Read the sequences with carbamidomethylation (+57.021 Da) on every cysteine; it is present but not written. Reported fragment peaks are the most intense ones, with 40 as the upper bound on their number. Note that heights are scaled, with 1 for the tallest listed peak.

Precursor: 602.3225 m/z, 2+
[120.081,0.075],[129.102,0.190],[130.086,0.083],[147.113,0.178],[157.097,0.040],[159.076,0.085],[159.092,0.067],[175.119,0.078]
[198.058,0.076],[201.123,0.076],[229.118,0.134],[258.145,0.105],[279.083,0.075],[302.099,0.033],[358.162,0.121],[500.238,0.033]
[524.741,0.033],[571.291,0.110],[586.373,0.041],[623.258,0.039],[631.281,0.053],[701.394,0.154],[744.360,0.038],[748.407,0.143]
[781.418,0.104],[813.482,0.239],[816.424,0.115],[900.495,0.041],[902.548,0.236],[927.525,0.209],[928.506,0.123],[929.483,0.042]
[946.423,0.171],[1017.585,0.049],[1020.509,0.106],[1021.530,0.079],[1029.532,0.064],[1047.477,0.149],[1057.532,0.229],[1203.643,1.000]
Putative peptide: DADLRPLFEK (99%)
Elemental formula: C54H86N14O17
Precursor error: +0.8 ppm
Matched intensity: 53%
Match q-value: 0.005
Neutral mass: 1202.630 Da
Ions assigned: parent (1203.643), y7 (902.548), b9 (1057.532), y1-H2O (129.102), y1 (147.113), b8 (928.506), b5 (571.291), y2-H2O (258.145), b7 (781.418), a2 (159.076), y1-NH3 (130.086), F immonium (120.081), y8 (1017.585), a8 (900.495), b3 (302.099)

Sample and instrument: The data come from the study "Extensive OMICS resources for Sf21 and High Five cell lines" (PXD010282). Organisms in this study: Spodoptera frugiperda and Trichoplusia ni. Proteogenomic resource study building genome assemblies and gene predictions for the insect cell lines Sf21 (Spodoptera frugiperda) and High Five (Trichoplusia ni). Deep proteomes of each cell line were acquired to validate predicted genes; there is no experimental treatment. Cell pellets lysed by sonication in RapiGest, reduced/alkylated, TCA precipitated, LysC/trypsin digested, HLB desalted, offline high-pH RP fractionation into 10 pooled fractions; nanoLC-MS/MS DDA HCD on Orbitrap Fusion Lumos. Recorded for this sample: strain: High Five; material: cells; extract: tryptic peptides, high pH reversed-phase prefractionated; method: MaxQuant Andromeda peak list, HCD FTMS. enzyme=trypsin. Processing: isotope clusters collapsed and converted to charge 1; other peaks left as measured.